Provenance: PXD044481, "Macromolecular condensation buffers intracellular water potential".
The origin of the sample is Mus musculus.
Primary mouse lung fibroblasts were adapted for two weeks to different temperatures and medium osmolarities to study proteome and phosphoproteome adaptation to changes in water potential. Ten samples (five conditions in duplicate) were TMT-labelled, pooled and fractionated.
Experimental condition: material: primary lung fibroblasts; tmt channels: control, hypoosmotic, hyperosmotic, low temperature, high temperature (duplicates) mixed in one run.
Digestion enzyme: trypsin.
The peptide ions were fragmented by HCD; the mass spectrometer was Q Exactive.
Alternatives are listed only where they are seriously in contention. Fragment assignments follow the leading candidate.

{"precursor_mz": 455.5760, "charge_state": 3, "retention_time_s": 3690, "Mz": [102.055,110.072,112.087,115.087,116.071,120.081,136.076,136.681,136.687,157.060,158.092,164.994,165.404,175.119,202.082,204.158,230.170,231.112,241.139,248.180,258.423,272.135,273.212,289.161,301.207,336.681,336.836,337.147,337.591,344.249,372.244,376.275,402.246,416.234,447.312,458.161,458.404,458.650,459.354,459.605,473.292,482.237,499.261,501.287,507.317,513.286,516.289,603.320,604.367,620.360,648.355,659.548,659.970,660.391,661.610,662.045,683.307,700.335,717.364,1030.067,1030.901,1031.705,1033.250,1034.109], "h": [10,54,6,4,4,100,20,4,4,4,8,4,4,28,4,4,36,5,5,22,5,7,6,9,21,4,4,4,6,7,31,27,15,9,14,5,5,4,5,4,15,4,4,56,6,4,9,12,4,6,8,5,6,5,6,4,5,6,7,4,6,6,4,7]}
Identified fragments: imm(F) (120.081), b_3 (501.287), cleaved tag (230.170), b_2 (372.244), y_1 (175.119), b_1 (301.207), y_3 (402.246), a_3 (473.292), y_5 (603.320), imm(E) (102.055), y_2 (289.161), y_4 (516.289), b_4 (648.355), y_1-NH3 (158.092), y_2-NH3 (272.135), a_2 (344.249), y_6 (717.364), a_1 (273.212), a_4 (620.360), y_6-NH3 (700.335), imm(R-NH3) (112.087), internal NS (202.082), y_4-NH3 (499.261)
ID: (+229.16)-AAEFNSNLNR (prob. 99%)
Calculated monoisotopic mass: 1363.7047 Da; Matched intensity: 57%; Bond coverage: 9 of 9; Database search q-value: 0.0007; Organism: Mus musculus; Residues the ladder does not order: none